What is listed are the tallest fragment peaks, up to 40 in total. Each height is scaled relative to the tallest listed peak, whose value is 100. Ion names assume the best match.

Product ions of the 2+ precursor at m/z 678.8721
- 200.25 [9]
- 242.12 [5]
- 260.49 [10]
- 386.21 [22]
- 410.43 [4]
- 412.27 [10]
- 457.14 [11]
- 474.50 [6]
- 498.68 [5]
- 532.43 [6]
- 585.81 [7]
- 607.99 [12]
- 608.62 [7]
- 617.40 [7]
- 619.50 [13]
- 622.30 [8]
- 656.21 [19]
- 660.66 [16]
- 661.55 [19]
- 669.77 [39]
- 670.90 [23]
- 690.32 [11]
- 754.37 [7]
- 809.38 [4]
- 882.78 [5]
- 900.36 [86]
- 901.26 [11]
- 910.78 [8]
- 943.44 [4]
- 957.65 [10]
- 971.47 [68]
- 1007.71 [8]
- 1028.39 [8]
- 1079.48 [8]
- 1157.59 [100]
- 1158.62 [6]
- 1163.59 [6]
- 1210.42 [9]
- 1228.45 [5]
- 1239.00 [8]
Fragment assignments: 474.50 [y4+]; 690.32 [y6+]; 900.36 [y8+]; 971.47 [y9+]; 1157.59 [y11+]; 1228.45 [y12+]; 200.25 [b2+]; 386.21 [b4+]; 457.14 [b5+]; 1210.42 [b12+]; 242.12 [y2-H2O+]; 1079.48 [b11-H2O+]; 669.77 [prec-H2O++]; 901.26 [y8+ 13C]; 1158.62 [y11+ 13C]
Proposed sequence: [+57.0215]-AAGEAPIESTILK (confidence 0.65)

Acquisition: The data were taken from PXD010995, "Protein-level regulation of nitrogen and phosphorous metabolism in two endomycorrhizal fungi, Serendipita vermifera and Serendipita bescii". The biological material was derived from Serendipita vermifera MAFF 305830. The peptides come from proteins digested with trypsin. Fragment masses are of low resolution, good to about 0.5 m/z.